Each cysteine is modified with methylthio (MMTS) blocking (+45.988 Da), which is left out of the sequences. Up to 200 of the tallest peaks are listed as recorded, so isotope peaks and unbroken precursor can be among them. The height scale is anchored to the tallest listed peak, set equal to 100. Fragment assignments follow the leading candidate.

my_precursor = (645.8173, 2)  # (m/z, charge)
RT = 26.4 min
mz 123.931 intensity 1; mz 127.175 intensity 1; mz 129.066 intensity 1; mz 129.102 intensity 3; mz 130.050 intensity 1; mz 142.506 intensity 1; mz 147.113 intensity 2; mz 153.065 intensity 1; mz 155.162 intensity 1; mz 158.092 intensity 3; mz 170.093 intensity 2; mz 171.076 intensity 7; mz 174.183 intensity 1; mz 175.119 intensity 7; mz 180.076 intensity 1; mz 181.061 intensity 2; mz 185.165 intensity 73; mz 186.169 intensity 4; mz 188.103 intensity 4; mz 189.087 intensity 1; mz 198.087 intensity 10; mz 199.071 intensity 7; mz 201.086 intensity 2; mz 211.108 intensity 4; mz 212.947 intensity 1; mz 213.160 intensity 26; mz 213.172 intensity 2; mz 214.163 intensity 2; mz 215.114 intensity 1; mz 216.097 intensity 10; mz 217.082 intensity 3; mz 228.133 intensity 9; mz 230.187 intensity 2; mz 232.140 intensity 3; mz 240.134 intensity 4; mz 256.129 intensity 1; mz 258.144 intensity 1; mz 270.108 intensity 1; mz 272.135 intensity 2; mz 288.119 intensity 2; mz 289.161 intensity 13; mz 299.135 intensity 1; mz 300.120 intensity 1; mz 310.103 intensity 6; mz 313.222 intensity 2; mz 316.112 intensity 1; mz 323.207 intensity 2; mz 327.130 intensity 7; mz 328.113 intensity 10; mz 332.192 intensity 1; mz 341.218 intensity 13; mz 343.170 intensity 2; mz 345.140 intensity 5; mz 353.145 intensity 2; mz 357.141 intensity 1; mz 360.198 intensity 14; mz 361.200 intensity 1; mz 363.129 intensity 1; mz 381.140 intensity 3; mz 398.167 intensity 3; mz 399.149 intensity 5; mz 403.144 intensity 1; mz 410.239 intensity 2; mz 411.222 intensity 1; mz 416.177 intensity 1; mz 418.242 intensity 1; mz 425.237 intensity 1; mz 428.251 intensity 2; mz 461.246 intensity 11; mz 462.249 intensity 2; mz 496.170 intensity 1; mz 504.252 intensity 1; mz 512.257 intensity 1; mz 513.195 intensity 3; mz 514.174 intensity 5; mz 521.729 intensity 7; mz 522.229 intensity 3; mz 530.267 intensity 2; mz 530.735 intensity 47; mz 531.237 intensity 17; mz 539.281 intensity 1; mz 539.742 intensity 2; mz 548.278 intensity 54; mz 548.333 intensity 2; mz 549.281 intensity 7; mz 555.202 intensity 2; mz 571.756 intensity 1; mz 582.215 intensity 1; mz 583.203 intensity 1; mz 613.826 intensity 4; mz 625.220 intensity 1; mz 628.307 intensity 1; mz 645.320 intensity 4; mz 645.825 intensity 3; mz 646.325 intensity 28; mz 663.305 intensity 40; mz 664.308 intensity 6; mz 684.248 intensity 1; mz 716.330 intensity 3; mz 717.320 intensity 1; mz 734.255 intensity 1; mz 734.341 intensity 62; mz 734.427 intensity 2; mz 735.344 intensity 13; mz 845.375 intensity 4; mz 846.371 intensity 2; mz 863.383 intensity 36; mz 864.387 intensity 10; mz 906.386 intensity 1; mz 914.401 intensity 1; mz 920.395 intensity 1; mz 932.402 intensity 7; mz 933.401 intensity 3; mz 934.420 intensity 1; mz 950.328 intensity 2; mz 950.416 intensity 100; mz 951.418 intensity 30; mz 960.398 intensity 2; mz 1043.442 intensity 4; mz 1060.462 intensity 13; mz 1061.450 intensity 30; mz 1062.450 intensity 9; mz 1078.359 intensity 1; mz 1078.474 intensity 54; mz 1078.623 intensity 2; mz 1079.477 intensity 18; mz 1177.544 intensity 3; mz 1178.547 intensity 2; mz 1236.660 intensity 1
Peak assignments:
mz,ion
175.119,y1
232.140,y2
289.161,y3
360.198,y4
461.246,y5
548.278,y6
663.305,y7
734.341,y8
863.383,y9
950.416,y10
1078.474,y11
539.742,y11 2+
1177.544,y12
213.160,b2
341.218,b3
428.251,b4
158.092,y1-NH3
215.114,y2-NH3
272.135,y3-NH3
343.170,y4-NH3
530.267,y6-H2O
716.330,y8-H2O
717.320,y8-NH3
845.375,y9-H2O
932.402,y10-H2O
1060.462,y11-H2O
1061.450,y11-NH3
530.735,y11-H2O 2+
323.207,b3-H2O
410.239,b4-H2O
411.222,b4-NH3
539.281,b5-H2O
914.401,b9-NH3
185.165,a2
313.222,a3
129.066,internal-AG
171.076,internal-ST-H2O
188.103,internal-QS-CO
189.087,internal-ST
198.087,internal-QS-H2O
199.071,internal-SE-H2O
201.086,internal-EA
216.097,internal-QS
217.082,internal-SE
228.133,internal-VQ
270.108,internal-SEA-H2O
288.119,internal-SEA
316.112,internal-EAD
327.130,internal-QSE-H2O
345.140,internal-QSE
403.144,internal-SEAD
416.177,internal-QSEA
186.169,a2 13C
214.163,b2 13C
361.200,y4 13C
462.249,y5 13C
531.237,y11-H2O 2+ 13C
549.281,y6 13C
664.308,y7 13C
735.344,y8 13C
846.371,y9-H2O 13C
864.387,y9 13C
933.401,y10-H2O 13C
951.418,y10 13C
1062.450,y11-NH3 13C
1079.477,y11 13C
1178.547,y12 13C
Sequence: LVQSEADSTAGGR
Conf.: 99%
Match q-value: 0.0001; Protein: BSD domain-containing protein (AXG93_473s1240, A0A176W3N6); Position in protein: 132-144; Taxon: Marchantia polymorpha; Neutral mass: 1289.620 Da; Residues whose order the peaks leave open: none

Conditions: Sample: Marchantia polymorpha. Protease used: trypsin. The fragmentation method was HCD, and the measurements were made on Orbitrap Exploris 480.